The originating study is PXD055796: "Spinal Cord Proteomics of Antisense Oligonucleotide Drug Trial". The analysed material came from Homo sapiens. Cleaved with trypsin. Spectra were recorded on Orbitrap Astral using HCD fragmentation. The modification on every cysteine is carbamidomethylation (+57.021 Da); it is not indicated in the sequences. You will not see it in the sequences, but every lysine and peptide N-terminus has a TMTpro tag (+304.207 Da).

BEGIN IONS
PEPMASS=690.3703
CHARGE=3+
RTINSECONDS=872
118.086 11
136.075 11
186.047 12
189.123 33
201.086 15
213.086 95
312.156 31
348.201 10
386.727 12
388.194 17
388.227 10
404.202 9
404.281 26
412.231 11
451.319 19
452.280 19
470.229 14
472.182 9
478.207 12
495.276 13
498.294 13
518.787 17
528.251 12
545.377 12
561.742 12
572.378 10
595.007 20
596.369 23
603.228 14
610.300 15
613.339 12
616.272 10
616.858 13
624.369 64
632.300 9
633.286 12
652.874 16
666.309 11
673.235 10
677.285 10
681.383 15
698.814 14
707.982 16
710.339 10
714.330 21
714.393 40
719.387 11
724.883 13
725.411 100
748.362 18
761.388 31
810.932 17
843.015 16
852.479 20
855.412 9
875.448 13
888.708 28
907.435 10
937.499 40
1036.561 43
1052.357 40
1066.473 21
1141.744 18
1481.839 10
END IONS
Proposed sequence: VGYTPDVLTDTTAELAV (90%)
Molecular formula: C86[13C]7H150N18[15N]2O32
Backbone bonds with an ion: 7 of 16
Source protein: Glyoxylate reductase/hydroxypyruvate reductase (GRHPR, Q9UBQ7)
Neutral mass: 2068.089 Da
Residues whose order the peaks leave open: G2-Y3, P5-D6, L8-L15
Fragment ions: 118.086 -> y1 | 136.075 -> imm Y | 189.123 -> y2 | 312.156 -> internal PDV | 404.281 -> b1 | 596.369 -> a3 | 624.369 -> b3 | 725.411 -> b4 | 937.499 -> b6 | 1036.561 -> b7